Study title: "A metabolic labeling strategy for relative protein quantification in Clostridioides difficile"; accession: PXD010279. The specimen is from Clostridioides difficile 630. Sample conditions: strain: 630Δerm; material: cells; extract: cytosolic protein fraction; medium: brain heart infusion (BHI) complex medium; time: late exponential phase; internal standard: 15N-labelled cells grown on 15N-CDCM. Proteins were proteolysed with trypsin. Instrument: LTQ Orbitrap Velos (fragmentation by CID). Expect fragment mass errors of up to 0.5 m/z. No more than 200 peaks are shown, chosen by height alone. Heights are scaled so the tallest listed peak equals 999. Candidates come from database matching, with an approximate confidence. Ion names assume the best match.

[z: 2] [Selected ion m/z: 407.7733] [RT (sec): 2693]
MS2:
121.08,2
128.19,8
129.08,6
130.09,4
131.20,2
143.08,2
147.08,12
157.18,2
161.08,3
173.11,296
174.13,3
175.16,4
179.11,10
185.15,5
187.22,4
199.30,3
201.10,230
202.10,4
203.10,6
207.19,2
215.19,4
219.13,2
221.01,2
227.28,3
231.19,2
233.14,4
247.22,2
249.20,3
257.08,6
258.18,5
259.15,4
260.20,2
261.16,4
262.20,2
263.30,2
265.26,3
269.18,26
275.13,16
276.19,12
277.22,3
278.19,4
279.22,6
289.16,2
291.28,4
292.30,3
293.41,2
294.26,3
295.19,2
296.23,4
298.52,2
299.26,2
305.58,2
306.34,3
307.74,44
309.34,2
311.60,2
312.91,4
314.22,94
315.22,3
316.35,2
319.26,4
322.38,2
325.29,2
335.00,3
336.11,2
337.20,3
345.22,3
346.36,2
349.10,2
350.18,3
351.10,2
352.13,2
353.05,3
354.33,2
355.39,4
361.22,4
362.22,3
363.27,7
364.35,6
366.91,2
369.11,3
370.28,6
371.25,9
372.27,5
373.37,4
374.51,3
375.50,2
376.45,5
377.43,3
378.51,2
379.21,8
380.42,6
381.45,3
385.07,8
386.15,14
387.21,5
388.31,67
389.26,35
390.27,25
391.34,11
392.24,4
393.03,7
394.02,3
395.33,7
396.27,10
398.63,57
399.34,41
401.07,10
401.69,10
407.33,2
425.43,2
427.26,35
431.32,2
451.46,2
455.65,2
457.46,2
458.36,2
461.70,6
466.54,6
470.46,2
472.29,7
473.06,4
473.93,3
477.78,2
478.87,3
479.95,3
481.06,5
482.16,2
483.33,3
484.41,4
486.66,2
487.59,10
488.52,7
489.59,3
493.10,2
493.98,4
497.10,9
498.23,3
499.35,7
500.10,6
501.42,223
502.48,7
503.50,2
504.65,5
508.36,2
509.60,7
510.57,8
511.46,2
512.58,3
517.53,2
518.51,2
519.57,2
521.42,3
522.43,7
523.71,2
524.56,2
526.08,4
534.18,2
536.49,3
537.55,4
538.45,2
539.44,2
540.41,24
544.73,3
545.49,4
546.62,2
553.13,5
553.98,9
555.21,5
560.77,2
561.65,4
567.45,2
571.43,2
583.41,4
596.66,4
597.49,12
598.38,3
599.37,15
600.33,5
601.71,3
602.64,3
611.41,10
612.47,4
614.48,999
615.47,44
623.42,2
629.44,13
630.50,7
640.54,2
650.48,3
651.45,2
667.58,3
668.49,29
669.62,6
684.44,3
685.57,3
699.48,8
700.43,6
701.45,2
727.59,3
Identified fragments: 388.31 [y3]; 501.42 [y4]; 614.48 [y5]; 307.74 [y5²⁺]; 201.10 [b2]; 314.22 [b3]; 427.26 [b4]; 540.41 [b5]; 668.49 [b6]; 173.11 [a2]; 502.48 [y4 M+1]; 615.47 [y5 M+1]; 669.62 [b6 M+1]
Proposed sequence: SLIILQK 50%; else SLIIIQK 50%